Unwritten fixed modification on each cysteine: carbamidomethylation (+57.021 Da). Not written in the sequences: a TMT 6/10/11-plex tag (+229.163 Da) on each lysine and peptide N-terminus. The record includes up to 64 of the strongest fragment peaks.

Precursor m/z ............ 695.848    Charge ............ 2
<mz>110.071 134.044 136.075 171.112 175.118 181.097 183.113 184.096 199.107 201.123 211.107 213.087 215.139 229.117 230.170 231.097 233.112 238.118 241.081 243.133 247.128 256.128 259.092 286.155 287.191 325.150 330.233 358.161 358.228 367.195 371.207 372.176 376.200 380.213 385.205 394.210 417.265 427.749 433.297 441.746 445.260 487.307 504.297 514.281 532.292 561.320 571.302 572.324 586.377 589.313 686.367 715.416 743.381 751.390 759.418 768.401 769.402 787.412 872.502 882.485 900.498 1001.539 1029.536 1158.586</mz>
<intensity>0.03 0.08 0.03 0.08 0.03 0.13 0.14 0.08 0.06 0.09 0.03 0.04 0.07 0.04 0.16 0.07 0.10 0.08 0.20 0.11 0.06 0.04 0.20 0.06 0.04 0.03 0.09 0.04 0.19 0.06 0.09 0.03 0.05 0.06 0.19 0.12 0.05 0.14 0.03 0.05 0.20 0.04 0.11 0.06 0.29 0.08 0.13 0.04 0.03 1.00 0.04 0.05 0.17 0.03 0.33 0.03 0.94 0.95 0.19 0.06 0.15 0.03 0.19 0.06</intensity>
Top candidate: GASSGPTIEEVD (almost certain, 99%)
Chemical formula: C55[13C]4H96N13[15N]O24
Calculated mass: 1389.6826 Da
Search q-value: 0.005
Organism: Homo sapiens
Termini: one end was not made by the enzyme
Order taken from the database: none
Matched peaks: y1 at 134.044 | y2 at 233.112 | b1 at 287.191 | b2 at 358.228 | b3 at 445.260 | b4 at 532.292 | b5 at 589.313 | b6 at 686.367 | b7 at 787.412 | b8 at 900.498 | b9 at 1029.536 | b10 at 1158.586 | b4-H2O at 514.281 | b5-H2O at 571.302 | b7-H2O at 769.402 | b8-H2O at 882.485 | a2 at 330.233 | a3 at 417.265 | a4 at 504.297 | a5 at 561.320 | a7 at 759.418 | a8 at 872.502 | a9 at 1001.539 | int PT-CO at 171.112 | int PT-H2O at 181.097 | int PT at 199.107 | int EV-CO at 201.123 | int EV-H2O at 211.107 | int TI at 215.139 | int EV at 229.117 | int EE-CO at 231.097 | int GPT-H2O at 238.118 | int EE-H2O at 241.081 | int IE at 243.133 | int GPT at 256.128 | int EE at 259.092 | int EEV at 358.161 | int IEE at 372.176 | intact tag at 230.170

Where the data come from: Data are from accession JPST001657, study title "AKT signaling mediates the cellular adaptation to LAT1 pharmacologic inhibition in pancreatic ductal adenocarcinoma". Origin (species): Homo sapiens. Experimental condition: strain: MIA PaCa-2; material: cells. The digestion used trypsin. Tandem mass spectra were obtained on Q Exactive.